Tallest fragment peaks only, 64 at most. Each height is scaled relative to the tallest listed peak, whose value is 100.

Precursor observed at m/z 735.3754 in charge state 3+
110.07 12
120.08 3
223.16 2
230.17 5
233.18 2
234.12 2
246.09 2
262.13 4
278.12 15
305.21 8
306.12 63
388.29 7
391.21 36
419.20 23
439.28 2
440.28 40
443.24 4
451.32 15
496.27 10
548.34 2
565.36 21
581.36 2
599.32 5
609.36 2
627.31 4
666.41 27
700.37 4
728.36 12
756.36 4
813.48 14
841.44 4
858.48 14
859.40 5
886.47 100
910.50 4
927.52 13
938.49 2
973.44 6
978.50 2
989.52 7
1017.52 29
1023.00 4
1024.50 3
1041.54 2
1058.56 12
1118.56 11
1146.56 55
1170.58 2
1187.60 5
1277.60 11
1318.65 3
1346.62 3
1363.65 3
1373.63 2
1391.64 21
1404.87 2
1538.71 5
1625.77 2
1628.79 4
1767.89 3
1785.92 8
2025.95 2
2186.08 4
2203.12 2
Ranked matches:
1. (+304.21)-Q(-17.03)GHIYMEMNFTNK(+304.21), 70%
Peak labels:
110.07 12 imm H
120.08 3 imm F
223.16 2 ?
230.17 5 ?
233.18 2 ?
234.12 2 ?
246.09 2 internal MN
262.13 4 ?
278.12 15 ?
305.21 8 tag ion
306.12 63 ?
388.29 7 ?
391.21 36 ?
419.20 23 ?
439.28 2 ?
440.28 40 ?
443.24 4 ?
451.32 15 y1
496.27 10 ?
548.34 2 y2-NH3
565.36 21 y2
581.36 2 ?
599.32 5 ?
609.36 2 ?
627.31 4 ?
666.41 27 y3
700.37 4 ?
728.36 12 ?
756.36 4 ?
813.48 14 y4
841.44 4 ?
858.48 14 a5
859.40 5 ?
886.47 100 b5
910.50 4 y5-NH3
927.52 13 y5
938.49 2 ?
973.44 6 ?
978.50 2 ?
989.52 7 a6
1017.52 29 b6
1023.00 4 ?
1024.50 3 ?
1041.54 2 y6-NH3
1058.56 12 y6
1118.56 11 a7
1146.56 55 b7
1170.58 2 y7-NH3
1187.60 5 y7
1277.60 11 b8
1318.65 3 y8
1346.62 3 ?
1363.65 3 a9
1373.63 2 b9-H2O
1391.64 21 b9
1404.87 2 ?
1538.71 5 b10
1625.77 2 ?
1628.79 4 ?
1767.89 3 ?
1785.92 8 ?
2025.95 2 ?
2186.08 4 ?
2203.12 2 ?

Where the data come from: Sample source (organism): Rattus norvegicus. Proteins were proteolysed with trypsin. The data come from Q Exactive HF.